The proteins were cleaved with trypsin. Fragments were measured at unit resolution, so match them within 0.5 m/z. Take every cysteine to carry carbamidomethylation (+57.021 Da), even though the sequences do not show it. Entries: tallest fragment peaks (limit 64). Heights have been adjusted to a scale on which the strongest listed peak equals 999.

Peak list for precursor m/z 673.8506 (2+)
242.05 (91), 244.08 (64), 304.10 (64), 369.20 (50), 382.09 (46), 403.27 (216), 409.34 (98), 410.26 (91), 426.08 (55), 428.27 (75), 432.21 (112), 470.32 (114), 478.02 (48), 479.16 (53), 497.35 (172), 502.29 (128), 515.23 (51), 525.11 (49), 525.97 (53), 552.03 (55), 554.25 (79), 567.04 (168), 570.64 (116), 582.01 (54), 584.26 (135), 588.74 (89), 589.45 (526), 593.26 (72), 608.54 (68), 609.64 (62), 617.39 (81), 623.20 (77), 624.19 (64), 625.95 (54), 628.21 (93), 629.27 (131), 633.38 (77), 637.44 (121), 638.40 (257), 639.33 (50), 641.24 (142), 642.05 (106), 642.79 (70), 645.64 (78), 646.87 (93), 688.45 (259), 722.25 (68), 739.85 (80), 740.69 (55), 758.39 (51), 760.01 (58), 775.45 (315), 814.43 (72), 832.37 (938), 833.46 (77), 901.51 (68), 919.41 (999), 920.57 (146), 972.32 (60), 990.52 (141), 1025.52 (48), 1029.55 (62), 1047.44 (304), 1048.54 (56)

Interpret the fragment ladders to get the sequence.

Precursor (2+) at m/z 673.8506: neutral mass 1345.687 Da.

The y ions, taken from the C-terminus, build up from water plus a proton (19.018):
y2 304.10: +285.08 = a gap that fits E + R, or V + W (order open)
y3 403.27: +99.17 = V
y4 502.29: +99.02 = V
y5 589.45: +87.16 = S
y6 688.45: +99.00 = V
y7 775.45: +87.00 = S
y8 832.37: +56.92 = G
y9 919.41: +87.04 = S
y10 990.52: +71.11 = A
y11 1047.44: +56.92 = G
Remainder from the last y ion to MH+: 299.25 = a gap that fits L/I + W (order open)

b series from the N-terminal end, starting value H+ (1.007):
b 428.27: +427.26 = a gap of unknown composition
b 515.23: +86.96 = S

Sequence with mass gaps: <gap 299.25>GASGSVSVV<gap 285.08>.

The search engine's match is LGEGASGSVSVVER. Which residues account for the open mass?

LGE accounts for the 299.25 gap (calc. 299.148).
ER accounts for the 285.08 gap (calc. 285.144).
Its calculated mass is 1345.684 Da, and the precursor gives 1345.687.

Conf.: 0.99
Ions assigned: [(919.41, "y9"), (832.37, "y8"), (589.45, "y5"), (775.45, "y7"), (1047.44, "y11"), (688.45, "y6"), (403.27, "y3"), (497.35, "b6-H2O"), (920.57, "y9 13C"), (641.24, "b8-H2O"), (990.52, "y10"), (502.29, "y4"), (588.74, "y12++"), (617.39, "y13++"), (554.25, "b7-H2O"), (833.46, "y8 13C"), (428.27, "b5"), (814.43, "y8-H2O"), (901.51, "y9-H2O"), (304.10, "y2"), (1029.55, "y11-H2O"), (1048.54, "y11 13C"), (515.23, "b6"), (1025.52, "b12-H2O")]